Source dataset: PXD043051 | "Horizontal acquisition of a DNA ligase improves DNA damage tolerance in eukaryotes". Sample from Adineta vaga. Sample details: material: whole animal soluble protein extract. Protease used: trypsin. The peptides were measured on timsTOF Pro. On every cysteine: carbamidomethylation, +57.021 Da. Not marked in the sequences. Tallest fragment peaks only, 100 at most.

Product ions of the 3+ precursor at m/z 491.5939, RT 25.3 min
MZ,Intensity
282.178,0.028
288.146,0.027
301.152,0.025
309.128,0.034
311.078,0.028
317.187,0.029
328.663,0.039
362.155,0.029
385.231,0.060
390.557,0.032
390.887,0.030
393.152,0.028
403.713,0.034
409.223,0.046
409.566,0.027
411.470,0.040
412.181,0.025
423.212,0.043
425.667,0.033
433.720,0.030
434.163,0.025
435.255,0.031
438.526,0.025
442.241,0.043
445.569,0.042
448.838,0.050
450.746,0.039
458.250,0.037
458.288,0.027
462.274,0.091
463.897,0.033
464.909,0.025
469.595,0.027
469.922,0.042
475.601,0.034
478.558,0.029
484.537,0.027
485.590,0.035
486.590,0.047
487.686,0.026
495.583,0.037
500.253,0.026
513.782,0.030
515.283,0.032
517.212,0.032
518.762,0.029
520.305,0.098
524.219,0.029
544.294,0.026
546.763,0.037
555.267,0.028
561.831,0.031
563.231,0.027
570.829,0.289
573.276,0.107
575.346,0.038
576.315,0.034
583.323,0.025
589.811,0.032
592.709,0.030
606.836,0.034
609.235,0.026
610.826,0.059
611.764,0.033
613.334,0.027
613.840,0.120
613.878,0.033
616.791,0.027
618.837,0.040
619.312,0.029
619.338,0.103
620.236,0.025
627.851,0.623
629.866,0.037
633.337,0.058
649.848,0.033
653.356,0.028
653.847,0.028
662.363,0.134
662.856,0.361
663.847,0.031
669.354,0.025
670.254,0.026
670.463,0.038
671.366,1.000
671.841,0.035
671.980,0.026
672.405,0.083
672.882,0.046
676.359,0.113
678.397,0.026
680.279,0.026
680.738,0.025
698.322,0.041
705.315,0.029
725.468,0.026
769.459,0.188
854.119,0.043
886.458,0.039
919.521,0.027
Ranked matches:
1) MSNTNRPPLSLSR, 99%
Chemical formula: C60H105N21O20S; Calculated monoisotopic mass: 1471.7565 Da; Mass error: +2.3 ppm; Intensity explained: 49%; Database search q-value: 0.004; Order not shown by the fragments: N5-R6, L9-R13
Ions assigned: y7(2+) 385.231; p-18(3+) 485.590; y9(2+) 520.305; y10(2+) 570.829; y5 575.346; y11-17(2+) 619.338; y11(2+) 627.851; y12-18(2+) 662.363; y12-17(2+) 662.856; y12(2+) 671.366; y6 672.405; y7 769.459